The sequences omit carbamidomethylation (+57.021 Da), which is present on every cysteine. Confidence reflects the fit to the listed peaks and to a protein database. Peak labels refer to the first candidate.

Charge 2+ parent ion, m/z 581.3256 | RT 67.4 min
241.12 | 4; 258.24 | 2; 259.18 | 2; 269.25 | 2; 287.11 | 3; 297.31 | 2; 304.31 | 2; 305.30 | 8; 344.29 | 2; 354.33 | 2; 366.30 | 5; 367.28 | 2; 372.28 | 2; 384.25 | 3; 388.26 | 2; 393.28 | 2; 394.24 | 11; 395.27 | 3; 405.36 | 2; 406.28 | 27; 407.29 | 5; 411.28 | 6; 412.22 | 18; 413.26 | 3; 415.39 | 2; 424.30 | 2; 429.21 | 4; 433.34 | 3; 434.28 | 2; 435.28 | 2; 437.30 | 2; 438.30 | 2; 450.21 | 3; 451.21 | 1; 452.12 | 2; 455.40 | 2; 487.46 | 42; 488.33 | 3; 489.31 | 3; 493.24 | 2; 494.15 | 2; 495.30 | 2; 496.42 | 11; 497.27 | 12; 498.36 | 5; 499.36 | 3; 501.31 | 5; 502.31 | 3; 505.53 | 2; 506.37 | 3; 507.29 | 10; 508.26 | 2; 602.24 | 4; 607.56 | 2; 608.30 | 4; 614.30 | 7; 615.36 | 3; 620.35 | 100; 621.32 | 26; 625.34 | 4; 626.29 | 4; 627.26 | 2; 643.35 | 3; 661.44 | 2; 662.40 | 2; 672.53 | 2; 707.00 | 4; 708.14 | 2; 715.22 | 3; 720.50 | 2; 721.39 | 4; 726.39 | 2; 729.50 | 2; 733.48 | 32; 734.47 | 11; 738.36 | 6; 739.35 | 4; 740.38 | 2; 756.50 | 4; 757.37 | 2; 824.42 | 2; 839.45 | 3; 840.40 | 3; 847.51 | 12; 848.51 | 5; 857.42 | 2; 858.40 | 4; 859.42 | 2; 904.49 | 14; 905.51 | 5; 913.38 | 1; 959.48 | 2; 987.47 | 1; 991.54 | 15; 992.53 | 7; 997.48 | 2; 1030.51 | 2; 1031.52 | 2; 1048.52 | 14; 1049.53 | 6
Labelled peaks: 305.30 (y3) | 406.28 (y4) | 620.35 (y6) | 733.48 (y7) | 847.51 (y8) | 904.49 (y9) | 991.54 (y10) | 496.42 (y10(2+)) | 1048.52 (y11) | 258.24 (b3) | 429.21 (b5) | 643.35 (b7) | 756.50 (b8) | 857.42 (b9) | 501.31 (y5-H2O) | 487.46 (y10-H2O(2+)) | 1030.51 (y11-H2O) | 411.28 (b5-H2O) | 412.22 (b5-NH3) | 625.34 (b7-H2O) | 738.36 (b8-H2O) | 839.45 (b9-H2O) | 840.40 (b9-NH3) | 997.48 (b11-H2O) | 407.29 (y4 M+1) | 413.26 (b5-NH3 M+1) | 621.32 (y6 M+1) | 734.47 (y7 M+1) | 757.37 (b8 M+1) | 848.51 (y8 M+1) | 905.51 (y9 M+1) | 992.53 (y10 M+1) | 1049.53 (y11 M+1)
Likeliest peptide: LGSGNITITGTK, 0.99
PTMs: none | Calculated mass: 1160.6401 Da | Precursor mass error: -3.0 ppm | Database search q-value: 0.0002 | Protein: Putative membrane protein (yvqG, Q6MHB4) | Protein positions: 115-126 | Observed mass: 1160.637 Da | Order not fixed by the main ion series: G10-K12

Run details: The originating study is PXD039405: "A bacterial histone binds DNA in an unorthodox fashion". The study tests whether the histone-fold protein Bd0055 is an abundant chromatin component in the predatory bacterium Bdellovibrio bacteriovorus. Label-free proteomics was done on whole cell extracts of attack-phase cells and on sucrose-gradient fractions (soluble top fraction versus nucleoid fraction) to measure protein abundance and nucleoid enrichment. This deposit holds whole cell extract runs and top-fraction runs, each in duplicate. Recorded for this sample: organism: Bdellovibrio bacteriovorus; material: cells; extract: sucrose gradient top fraction (soluble cytosolic proteins); method: LTQ Orbitrap Velos, CID, 120 min stepped gradient. Enzyme: trypsin. Ions fragmented via CID. Expect fragment mass errors of up to 0.5 m/z.